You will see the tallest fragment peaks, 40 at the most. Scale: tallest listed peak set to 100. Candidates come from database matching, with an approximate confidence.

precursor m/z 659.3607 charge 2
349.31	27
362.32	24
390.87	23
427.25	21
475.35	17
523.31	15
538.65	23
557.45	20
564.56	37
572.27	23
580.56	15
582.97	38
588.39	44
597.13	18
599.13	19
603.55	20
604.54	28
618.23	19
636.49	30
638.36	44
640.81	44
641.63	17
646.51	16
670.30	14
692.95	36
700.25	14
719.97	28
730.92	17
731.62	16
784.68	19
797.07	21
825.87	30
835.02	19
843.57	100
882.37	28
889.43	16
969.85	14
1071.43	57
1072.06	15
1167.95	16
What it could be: {"FVDIPQLGVSDK": "99%"}
PTMs: none
Calculated monoisotopic mass: 1316.6976 Da
Intensity explained: 27%
Backbone bonds with an ion: 6 of 11
From protein: Cordon-bleu protein-like 1 (COBLL1, Q53SF7)
Taxon: Homo sapiens
Measured neutral mass: 1316.707 Da
Order taken from the database: F1-V2, L7-V9, S10-K12
Explained peaks: y3 (349.31); b3 (362.32); b4 (475.35); b5 (572.27); y6 (618.23); b6 (700.25); y8 (843.57); y10 (1071.43)

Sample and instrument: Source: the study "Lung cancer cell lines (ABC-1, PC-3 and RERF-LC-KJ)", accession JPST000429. Origin (species): Homo sapiens. Conditions of this sample: strain: ABC-1; material: cells; health: lung adenocarcinoma. The digest was prepared with trypsin. Tandem mass spectra were obtained on LTQ Orbitrap by means of CID fragmentation. Fragments were measured at unit resolution, so match them within 0.5 m/z.